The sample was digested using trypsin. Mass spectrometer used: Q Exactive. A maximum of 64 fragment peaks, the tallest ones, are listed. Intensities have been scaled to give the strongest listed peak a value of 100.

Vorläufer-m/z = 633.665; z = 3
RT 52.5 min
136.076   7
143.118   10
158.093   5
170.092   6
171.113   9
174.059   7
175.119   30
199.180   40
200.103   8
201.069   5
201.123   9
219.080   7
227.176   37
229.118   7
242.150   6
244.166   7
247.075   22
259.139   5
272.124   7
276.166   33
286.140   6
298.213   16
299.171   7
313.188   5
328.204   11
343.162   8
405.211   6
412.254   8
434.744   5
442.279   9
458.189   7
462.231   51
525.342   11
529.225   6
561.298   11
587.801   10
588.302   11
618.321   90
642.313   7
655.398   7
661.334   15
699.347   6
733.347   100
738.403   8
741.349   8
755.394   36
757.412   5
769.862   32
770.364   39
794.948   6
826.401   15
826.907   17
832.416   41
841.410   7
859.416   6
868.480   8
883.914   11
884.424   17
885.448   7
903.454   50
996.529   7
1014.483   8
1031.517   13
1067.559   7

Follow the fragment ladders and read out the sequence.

Precursor (3+) at m/z 633.665: neutral mass 1897.973 Da.

Start at 19.018 (water plus a proton) and follow the y series from the C-terminus:
y1 175.119: +156.101 = R
y2 276.166: +101.047 = T
y3 405.211: +129.045 = E
y4 462.231: +57.020 = G
y5 561.298: +99.067 = V
y6 618.321: +57.023 = G
y7 733.347: +115.026 = D
y8 832.416: +99.069 = V
y9 903.454: +71.038 = A
y10 1031.517: +128.063 = Q
Whole peptide (MH+) minus the last y ion: 867.46 = an open gap

The b-ion series, read from the N-terminus, with a start of 1.007 (one proton):
b2 227.176: +226.169 = perhaps L/I + L/I
b3 298.213: +71.037 = A
b 525.342: +227.129 = tentatively A + R, or L/I + N, or Q + V, order unknown
b 755.394: +230.052 = perhaps D + D
b 868.480: +113.086 = L/I
b 996.529: +128.049 = Q

What the steps support is [226.169 Da]A[227.129 Da][230.052 Da]LQAVDGVGETR; they leave the rest open. L stands for leucine or isoleucine, which have the same mass.

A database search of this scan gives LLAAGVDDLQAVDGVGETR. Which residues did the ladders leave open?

Gap 226.169 -> LL (226.168)
Gap 227.129 -> AGV (227.127)
Gap 230.052 -> DD (230.054)
Peptide mass: 1897.975 Da (calculated).

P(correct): 0.99
Peak labels: [(733.347, "y7"), (618.321, "y6"), (462.231, "y4"), (903.454, "y9"), (832.416, "y8"), (199.180, "a2"), (227.176, "b2"), (755.394, "b8"), (276.166, "y2"), (175.119, "y1"), (298.213, "b3"), (1031.517, "y10"), (525.342, "b6"), (561.298, "y5"), (143.118, "internal AV-CO"), (201.123, "internal DL-CO"), (171.113, "internal AV"), (868.480, "b9"), (1014.483, "y10-NH3"), (412.254, "internal LQAV"), (200.103, "internal QA"), (343.162, "internal AGVD"), (996.529, "b10"), (272.124, "internal GVD"), (299.171, "internal QAV"), (229.118, "internal DL"), (885.448, "y9-H2O"), (242.150, "internal LQ"), (405.211, "y3"), (286.140, "internal AVD"), (259.139, "y2-NH3"), (158.093, "y1-NH3"), (313.188, "internal LQA")]